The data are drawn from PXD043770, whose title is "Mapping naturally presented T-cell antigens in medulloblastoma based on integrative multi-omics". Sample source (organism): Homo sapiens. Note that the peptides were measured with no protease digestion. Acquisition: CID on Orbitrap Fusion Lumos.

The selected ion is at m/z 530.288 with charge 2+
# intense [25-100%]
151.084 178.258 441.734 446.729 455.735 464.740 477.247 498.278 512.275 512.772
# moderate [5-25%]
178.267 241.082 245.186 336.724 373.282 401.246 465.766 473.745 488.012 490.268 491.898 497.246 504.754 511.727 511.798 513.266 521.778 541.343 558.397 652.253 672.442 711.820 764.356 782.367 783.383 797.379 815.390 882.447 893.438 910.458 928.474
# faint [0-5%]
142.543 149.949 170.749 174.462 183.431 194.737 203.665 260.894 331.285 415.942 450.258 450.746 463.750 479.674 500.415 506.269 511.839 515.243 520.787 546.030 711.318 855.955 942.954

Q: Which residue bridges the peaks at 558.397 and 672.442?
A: It works out to 114.045, which fits asparagine (N) (residue mass 114.043).

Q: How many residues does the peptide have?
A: 9 residues long.

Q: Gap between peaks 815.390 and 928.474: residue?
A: Delta = 113.084; match: leucine or isoleucine (L/I) (residue mass 113.084).

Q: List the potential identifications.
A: EEENGKKLI
How sure: high, 99%

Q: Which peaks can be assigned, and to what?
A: 455.735 [b8-H2O++], 464.740 [b8++], 465.766 [y8++], 241.082 [b2-H2O+], 797.379 [b7-H2O+], 336.724 [y6++], 928.474 [b8+], 373.282 [y3+], 815.390 [b7+], 672.442 [y6+], 245.186 [y2+], 401.246 [y7++], 558.397 [y5+], 521.778 [p-NH3++], 910.458 [b8-H2O+]

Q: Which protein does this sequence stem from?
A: Pyridoxal-dependent decarboxylase domain-containing protein 1 (PDXDC1, Q6P996), residues 35 to 43; the same sequence is also encoded elsewhere (other genes: 1).

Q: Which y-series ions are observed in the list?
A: y2, y3, y5, y6, y7 and y8.

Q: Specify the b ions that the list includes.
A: b7 and b8.

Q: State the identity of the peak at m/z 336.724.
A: The ion y6++ accounts for m/z 336.724: the last 6 residues (NGKKLI), charge 2+.